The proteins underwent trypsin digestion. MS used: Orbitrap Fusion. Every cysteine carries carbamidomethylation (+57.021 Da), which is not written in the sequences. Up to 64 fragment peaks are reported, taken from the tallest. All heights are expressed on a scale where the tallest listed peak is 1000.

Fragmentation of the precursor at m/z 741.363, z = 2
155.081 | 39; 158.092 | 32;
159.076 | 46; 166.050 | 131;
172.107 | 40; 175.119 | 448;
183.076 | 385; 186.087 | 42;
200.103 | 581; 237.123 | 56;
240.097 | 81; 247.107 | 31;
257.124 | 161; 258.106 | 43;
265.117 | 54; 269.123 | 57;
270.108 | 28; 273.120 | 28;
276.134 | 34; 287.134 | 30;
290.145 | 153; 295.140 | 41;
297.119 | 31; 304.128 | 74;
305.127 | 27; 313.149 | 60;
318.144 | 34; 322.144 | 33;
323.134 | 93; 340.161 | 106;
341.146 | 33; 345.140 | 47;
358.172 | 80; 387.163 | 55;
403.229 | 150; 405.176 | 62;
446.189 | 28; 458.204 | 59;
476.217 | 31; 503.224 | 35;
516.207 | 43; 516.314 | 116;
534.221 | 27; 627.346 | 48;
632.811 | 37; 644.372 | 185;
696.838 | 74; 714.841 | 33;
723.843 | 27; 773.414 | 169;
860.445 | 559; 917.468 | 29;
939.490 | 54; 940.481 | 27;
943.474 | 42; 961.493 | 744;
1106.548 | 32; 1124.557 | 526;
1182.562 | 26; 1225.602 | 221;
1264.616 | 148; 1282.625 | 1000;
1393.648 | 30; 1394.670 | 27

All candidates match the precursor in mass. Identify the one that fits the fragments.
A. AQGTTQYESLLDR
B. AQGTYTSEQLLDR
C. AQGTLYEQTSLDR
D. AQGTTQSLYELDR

Option B.

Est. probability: 99%
Annotated peaks: 158.092 (y1-NH3) | 159.076 (int GT) | 172.107 (a2) | 175.119 (y1) | 183.076 (b2-NH3) | 186.087 (int QG) | 200.103 (b2) | 237.123 (int TY-CO) | 240.097 (b3-NH3) | 247.107 (int TY-H2O) | 257.124 (b3) | 258.106 (int EQ) | 265.117 (int TY) | 269.123 (int QGT-H2O) | 273.120 (y2-NH3) | 287.134 (int QGT) | 290.145 (y2) | 340.161 (b4-H2O) | 341.146 (b4-NH3) | 345.140 (int SEQ) | 358.172 (b4) | 403.229 (y3) | 446.189 (int TSEQ) | 503.224 (b5-H2O) | 516.314 (y4) | 627.346 (y5-NH3) | 632.811 (y11-H2O++) | 644.372 (y5) | 696.838 (y12-H2O++) | 773.414 (y6) | 860.445 (y7) | 943.474 (y8-H2O) | 961.493 (y8) | 1106.548 (y9-H2O) | 1124.557 (y9) | 1225.602 (y10) | 1264.616 (y11-H2O) | 1282.625 (y11) | 1393.648 (y12-NH3)